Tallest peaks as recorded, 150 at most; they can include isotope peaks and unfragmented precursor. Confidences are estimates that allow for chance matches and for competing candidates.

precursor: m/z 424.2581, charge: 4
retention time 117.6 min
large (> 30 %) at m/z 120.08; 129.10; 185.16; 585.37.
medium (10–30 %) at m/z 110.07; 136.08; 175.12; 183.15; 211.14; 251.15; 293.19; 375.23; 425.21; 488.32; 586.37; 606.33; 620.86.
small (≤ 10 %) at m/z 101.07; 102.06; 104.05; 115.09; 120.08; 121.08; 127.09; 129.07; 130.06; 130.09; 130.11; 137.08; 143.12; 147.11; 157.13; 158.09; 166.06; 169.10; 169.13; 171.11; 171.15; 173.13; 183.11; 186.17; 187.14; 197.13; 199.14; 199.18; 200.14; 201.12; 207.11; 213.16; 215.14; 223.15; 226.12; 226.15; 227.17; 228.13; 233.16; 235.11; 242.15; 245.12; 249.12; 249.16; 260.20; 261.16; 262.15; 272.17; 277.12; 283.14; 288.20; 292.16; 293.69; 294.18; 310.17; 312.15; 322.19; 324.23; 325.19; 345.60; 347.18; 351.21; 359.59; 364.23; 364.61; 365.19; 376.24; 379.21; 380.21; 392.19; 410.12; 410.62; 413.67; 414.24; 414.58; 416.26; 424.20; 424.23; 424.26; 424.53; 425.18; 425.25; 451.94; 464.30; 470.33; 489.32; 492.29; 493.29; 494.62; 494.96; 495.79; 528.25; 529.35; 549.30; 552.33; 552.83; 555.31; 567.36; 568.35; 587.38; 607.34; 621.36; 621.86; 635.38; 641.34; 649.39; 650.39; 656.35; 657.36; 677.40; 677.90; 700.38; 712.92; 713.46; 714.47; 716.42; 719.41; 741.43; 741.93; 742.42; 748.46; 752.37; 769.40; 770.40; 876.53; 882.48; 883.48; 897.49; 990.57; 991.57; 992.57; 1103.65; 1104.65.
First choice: VLGALHLNYKPIISR, 99%
Modifications: none; Backbone bonds with an ion: 13 of 14; Measured neutral mass: 1693.003 Da
Interpreted peaks: 101.07: int. GA-CO, 110.07: imm H, 129.07: int. GA, 136.08: imm Y, 137.08: imm Y 13C, 143.12: int. LG-CO, 158.09: y1-NH3+, 171.11: int. LG, 173.13: int. IS-CO, 175.12: y1+, 183.11: int. IS-H2O, 183.15: int. PI-CO, 185.16: a2+, 186.17: a2+ 13C, 199.18: int. II-CO, 200.14: int. LN-CO, 201.12: int. IS, 211.14: int. PI, 213.16: b2+, 223.15: int. LH-CO, 226.15: int. KP, 227.17: int. II, 228.13: int. LN, 242.15: int. LGA, 245.12: y2-NH3+, 251.15: int. LH, 262.15: y2+, 292.16: int. YK, 293.19: y5++, 293.69: y5++ 13C, 322.19: int. ALH, 324.23: int. PII, 364.23: int. LHL, 365.19: int. HLN, 375.23: y3+, 376.24: y3+ 13C, 379.21: int. GALH, 380.21: int. GALH 13C, 414.24: y10+++, 414.58: y10+++ 13C, 451.94: y11+++, 488.32: y4+, 489.32: y4+ 13C, 494.62: y13+++, 495.79: y8++, 528.25: int. HLNY, 552.33: y9++, 552.83: y9++ 13C, 567.36: y5-H2O+, 568.35: y5-NH3+, 585.37: y5+, 586.37: y5+ 13C, 587.38: y5+ 13C2, 620.86: y10++, 621.36: y10++ 13C, 621.86: y10++ 13C2, 677.40: y11++, 677.90: y11++ 13C, 712.92: y12++, 713.46: y6+, 714.47: y6+ 13C, 741.43: y13++, 741.93: y13++ 13C, 876.53: y7+, 990.57: y8+, 991.57: y8+ 13C, 992.57: y8+ 13C2, 1103.65: y9+, 1104.65: y9+ 13C

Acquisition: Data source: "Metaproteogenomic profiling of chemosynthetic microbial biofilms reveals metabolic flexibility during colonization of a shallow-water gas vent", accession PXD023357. Sample details: organism: microbial mat metagenome (Epsilon- and Gammaproteobacteria); material: filamentous microbial biofilm; setting: shallow-water marine gas vent, about 3 m depth; extract: total protein, Laemmli buffer and urea, in-gel trypsin digest; method: label-free nanoLC-MS/MS, C18, Q Exactive HF, data-dependent acquisition. The peptides result from digestion with trypsin.